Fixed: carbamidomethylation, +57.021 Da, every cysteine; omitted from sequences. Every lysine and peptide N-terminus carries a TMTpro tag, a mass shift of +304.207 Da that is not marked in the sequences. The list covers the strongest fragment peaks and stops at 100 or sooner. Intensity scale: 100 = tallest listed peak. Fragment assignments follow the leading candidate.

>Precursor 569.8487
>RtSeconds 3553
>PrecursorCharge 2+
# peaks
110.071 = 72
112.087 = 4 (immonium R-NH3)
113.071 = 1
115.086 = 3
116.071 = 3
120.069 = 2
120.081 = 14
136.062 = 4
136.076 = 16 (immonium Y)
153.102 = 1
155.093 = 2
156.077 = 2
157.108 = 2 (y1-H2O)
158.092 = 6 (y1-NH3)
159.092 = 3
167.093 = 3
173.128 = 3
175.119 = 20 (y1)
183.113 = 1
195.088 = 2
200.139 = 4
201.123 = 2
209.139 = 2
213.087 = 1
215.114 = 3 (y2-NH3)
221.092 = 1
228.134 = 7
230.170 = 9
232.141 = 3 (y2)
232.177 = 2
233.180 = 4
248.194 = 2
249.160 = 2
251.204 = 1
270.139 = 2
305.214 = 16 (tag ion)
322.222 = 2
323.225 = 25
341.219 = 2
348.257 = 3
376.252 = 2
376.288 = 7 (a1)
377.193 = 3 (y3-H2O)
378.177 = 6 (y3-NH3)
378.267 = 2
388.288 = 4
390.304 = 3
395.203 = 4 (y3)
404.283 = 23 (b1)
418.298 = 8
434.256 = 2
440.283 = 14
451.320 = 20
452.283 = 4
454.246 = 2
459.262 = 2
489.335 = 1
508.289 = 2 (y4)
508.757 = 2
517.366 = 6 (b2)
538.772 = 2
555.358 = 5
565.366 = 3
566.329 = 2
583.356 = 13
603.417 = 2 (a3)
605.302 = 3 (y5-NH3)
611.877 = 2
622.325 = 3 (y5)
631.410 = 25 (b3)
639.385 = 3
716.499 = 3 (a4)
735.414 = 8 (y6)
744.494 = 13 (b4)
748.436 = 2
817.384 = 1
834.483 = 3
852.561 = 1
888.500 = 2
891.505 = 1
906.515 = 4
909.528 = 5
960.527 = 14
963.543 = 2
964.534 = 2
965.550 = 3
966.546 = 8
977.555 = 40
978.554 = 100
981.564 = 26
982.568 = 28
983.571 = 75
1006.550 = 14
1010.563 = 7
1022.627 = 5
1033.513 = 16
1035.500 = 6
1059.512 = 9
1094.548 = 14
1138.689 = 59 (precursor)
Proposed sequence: VLNIYGR
Match confidence: high
Mass error: -0.2 ppm
Intensity explained: 26%
Backbone bonds with an ion: 6 of 6
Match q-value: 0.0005
From protein: Unconventional myosin-Id (Myo1d, Q63357)
Location: 54-60
Protein's organism: Rattus norvegicus
Order not shown by the fragments: none

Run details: The sample under study is from Rattus norvegicus. The sample: material: hippocampus; time: young adult (8 weeks old at start); tmt mix: ethanol gavage and water gavage rats; fraction: 16. Protein cleavage by trypsin. MS instrument: Q Exactive HF.